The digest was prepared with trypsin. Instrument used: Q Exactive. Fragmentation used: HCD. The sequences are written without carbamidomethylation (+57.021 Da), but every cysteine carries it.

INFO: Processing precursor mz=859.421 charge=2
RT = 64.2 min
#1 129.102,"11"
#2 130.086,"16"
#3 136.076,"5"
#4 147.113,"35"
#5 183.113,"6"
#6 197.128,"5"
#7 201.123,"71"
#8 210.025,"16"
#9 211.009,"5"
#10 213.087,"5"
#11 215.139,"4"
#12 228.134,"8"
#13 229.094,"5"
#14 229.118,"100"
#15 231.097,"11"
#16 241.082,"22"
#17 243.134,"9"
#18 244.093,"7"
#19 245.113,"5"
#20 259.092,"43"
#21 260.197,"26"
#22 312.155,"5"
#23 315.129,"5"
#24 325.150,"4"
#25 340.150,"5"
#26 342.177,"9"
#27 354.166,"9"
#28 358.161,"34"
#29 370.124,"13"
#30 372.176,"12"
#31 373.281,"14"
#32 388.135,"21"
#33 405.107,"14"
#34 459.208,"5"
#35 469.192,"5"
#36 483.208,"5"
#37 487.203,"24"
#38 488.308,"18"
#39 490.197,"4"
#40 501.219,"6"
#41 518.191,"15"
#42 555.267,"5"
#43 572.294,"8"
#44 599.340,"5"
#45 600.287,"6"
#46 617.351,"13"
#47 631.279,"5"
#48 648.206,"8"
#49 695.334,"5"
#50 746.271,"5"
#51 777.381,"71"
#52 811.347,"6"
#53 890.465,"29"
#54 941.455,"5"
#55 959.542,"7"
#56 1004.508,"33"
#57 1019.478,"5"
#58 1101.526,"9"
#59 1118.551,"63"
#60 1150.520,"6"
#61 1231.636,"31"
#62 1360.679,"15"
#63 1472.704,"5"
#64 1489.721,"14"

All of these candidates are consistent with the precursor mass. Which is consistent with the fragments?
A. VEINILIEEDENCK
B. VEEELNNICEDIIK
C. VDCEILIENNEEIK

Best fit: B
b and y ions matched: 3 for A, 17 for B and 2 for C.

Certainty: 0.99
Interpreted peaks: 129.102 is y1-H2O, 130.086 is y1-NH3, 147.113 is y1, 201.123 is a2, 215.139 is int. EL-CO, 228.134 is int. LN, 229.094 is int. NN, 229.118 is b2, 231.097 is int. EE-CO, 241.082 is int. EE-H2O, 243.134 is int. EL, 259.092 is int. EE, 260.197 is y2, 340.150 is b3-H2O, 342.177 is int. LNN, 354.166 is int. EEL-H2O, 358.161 is b3, 370.124 is int. EEE-H2O, 372.176 is int. EEL, 373.281 is y3, 388.135 is int. EEE, 405.107 is int. CED, 459.208 is a4, 469.192 is b4-H2O, 487.203 is b4, 488.308 is y4, 501.219 is int. EEEL, 518.191 is int. ICED, 572.294 is a5, 599.340 is y5-H2O, 600.287 is b5, 617.351 is y5, 777.381 is y6, 811.347 is b7-NH3, 890.465 is y7, 941.455 is b8, 1004.508 is y8, 1101.526 is y9-NH3, 1118.551 is y9, 1231.636 is y10, 1360.679 is y11, 1472.704 is y12-NH3, 1489.721 is y12